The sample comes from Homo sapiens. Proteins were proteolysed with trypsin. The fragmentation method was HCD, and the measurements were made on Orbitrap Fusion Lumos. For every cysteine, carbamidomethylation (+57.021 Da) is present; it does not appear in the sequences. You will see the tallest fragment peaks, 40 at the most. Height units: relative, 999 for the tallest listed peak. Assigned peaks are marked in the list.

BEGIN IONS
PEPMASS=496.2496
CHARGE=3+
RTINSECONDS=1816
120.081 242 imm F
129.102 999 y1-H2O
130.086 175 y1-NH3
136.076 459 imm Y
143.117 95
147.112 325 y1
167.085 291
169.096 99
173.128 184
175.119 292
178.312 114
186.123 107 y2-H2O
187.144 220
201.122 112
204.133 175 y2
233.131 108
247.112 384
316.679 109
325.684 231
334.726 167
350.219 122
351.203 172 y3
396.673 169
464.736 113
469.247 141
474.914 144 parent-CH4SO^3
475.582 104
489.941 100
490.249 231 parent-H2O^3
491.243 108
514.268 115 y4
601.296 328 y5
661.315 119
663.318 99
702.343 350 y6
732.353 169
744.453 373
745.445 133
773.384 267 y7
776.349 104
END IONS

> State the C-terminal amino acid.
The residue is lysine (K).

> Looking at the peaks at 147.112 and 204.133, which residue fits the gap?
The difference is 57.021, which corresponds to glycine (G), residue mass 57.021.

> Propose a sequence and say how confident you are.
1) KHLTSM[+15.9949]ATSYFGK, confident, 99%

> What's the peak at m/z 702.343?
The signal at m/z 702.343 corresponds to y6, namely the last 6 residues (TSYFGK), charge 1+.

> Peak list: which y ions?
y1, y2, y3, y4, y5, y6 and y7.